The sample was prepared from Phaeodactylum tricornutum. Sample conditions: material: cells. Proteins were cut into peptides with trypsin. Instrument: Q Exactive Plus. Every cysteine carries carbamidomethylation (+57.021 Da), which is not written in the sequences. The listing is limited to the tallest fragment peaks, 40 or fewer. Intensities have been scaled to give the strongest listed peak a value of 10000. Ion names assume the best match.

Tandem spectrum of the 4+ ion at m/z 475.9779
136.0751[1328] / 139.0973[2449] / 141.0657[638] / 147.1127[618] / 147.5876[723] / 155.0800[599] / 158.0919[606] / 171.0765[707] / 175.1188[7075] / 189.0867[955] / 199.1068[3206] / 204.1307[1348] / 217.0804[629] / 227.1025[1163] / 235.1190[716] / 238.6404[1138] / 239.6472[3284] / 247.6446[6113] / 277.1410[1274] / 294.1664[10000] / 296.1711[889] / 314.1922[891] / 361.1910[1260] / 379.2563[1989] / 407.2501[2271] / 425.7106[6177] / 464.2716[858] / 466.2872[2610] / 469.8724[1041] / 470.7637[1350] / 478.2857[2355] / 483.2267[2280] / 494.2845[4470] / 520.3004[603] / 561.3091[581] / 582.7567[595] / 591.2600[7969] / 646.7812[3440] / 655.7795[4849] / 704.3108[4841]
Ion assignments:
175.1188: y1
478.2857: y3
239.6472: y3^2+
361.1910: y5^2+
425.7106: y6^2+
483.2267: y7^2+
591.2600: y9^2+
655.7795: y10^2+
704.3108: y11^2+
469.8724: y11^3+
294.1664: b2
147.5876: b2^2+
407.2501: b3
204.1307: b3^2+
494.2845: b4
247.6446: b4^2+
296.1711: b5^2+
158.0919: y1-17
314.1922: y2-17
582.7567: y9-17^2+
646.7812: y10-18^2+
277.1410: b2-17
238.6404: b4-18^2+
379.2563: a3
466.2872: a4
189.0867: internal-ES-28
199.1068: internal-PE-28
217.0804: internal-ES
227.1025: internal-PE
Peptide call: RHLSPESEDEQDFRR
Reliability: 0.99
Formula: C78H121N27O29
Theoretical neutral mass: 1899.8824 Da
Matched intensity: 89%
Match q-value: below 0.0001
Protein: Uncharacterized protein (PHATRDRAFT_46336, B7G0V7)
Location: 225-239
Precursor neutral mass: 1899.882 Da
Order not fixed by the main ion series: R1-H2, S7-E8, Q11-D12, F13-R14